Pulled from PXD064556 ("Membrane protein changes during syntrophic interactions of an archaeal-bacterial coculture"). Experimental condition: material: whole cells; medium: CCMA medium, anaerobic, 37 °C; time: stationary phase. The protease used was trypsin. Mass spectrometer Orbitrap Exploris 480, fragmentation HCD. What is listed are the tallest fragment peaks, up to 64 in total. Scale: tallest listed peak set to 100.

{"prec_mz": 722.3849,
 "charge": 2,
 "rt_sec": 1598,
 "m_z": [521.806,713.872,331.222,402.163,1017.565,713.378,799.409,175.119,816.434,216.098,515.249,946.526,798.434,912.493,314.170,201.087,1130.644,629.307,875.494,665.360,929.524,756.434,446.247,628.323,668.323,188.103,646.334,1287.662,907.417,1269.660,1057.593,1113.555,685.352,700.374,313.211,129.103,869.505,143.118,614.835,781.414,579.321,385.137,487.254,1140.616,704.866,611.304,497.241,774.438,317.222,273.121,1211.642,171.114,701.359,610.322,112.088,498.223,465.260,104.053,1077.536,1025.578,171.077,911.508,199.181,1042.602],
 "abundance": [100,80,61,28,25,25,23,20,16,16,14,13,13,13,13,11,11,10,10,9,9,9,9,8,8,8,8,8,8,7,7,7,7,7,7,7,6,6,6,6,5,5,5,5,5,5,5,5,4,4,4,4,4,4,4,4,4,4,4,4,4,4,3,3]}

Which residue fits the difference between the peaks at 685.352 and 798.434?
The observed gap, 113.082, agrees with the residue mass of leucine or isoleucine (L/I), 113.084.

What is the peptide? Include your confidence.
NTADLLGIAEDRR, probability 0.99

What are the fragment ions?
immonium R-NH3 112.088, internal-LG-CO 143.118, internal-LG 171.114, y1 175.119, a2 188.103, b2 216.098, y2-H2O 313.211, y2 331.222, b4-NH3 385.137, b4 402.163, y3 446.247, y8 2+ 465.260, a5 487.254, b5-H2O 497.241, b5-NH3 498.223, b5 515.249, y9 2+ 521.806, y10 2+ 579.321, b6-H2O 610.322, b6-NH3 611.304, y11 2+ 614.835, b6 628.323, y5-NH3 629.307, y5 646.334, y12 2+ 665.360, b7-NH3 668.323, b7 685.352, precursor-H2O 2+ 713.378, precursor-NH3 2+ 713.872, b8-NH3 781.414, b8 798.434, y7-NH3 799.409, y7 816.434, y8-H2O 911.508, y8-NH3 912.493, y8 929.524, y9-NH3 1025.578, y9 1042.602, b11 1113.555, y10-NH3 1140.616, y11-NH3 1211.642, b12 1269.660
Likely co-fragmented peptide: EAIIAATDTAGIVAK (2+, m/z 722.41): b2 201.087, b3 314.170, y3 317.222, y8 774.438, y10 946.526, y11 1017.565, y12 1130.644